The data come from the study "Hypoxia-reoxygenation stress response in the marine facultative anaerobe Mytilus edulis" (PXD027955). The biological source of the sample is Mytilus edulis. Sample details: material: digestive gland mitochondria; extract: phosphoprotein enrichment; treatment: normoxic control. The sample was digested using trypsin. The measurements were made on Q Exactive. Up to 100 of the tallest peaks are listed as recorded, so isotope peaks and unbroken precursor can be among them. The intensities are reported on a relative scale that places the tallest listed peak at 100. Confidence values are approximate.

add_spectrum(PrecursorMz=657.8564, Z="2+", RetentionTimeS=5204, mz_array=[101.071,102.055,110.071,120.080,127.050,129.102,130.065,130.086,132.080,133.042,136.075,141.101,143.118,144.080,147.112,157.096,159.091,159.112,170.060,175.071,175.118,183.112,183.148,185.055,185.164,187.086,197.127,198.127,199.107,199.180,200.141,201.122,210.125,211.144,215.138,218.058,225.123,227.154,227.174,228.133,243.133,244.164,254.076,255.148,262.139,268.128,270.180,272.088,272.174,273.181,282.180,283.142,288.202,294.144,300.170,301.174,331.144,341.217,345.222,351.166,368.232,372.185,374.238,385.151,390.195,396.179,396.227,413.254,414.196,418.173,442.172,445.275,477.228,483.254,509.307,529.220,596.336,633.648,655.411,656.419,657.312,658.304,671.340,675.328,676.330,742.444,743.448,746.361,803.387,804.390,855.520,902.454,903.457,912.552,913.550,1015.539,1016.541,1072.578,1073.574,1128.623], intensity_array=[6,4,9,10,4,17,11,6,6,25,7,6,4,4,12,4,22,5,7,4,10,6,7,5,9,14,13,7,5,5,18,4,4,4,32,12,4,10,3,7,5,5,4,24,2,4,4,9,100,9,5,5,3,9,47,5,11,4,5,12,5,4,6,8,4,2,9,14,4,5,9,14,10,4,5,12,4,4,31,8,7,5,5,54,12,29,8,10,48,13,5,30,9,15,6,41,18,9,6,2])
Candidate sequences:
* EIC(cam)GLSPIANIK (very high, 99%)
PTMs: carbamidomethylation on C3; Molecular formula: C57H99N15O18S; Theoretical neutral mass: 1313.7013 Da; Error: -2.3 ppm; Explained intensity: 23%; Bond coverage: 8 of 11; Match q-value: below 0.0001; Source protein: Phosphoinositide phospholipase C (MEDL_67255, A0A8S3VD46); Species: Mytilus edulis; Observed mass: 1313.698 Da
Peak labels:
  102.055 a1
  129.102 y1-18
  130.086 y1-17
  133.042 Imm-C(cam)
  147.112 y1
  215.138 a2
  225.123 b2-18
  243.133 b2
  374.238 y3
  385.151 b3-18
  442.172 b4-18
  445.275 y4
  655.411 y6
  656.419 y6 M+1
  742.444 y7
  743.448 y7 M+1
  855.520 y8
  912.552 y9
  913.550 y9 M+1
  1072.578 y10
  1073.574 y10 M+1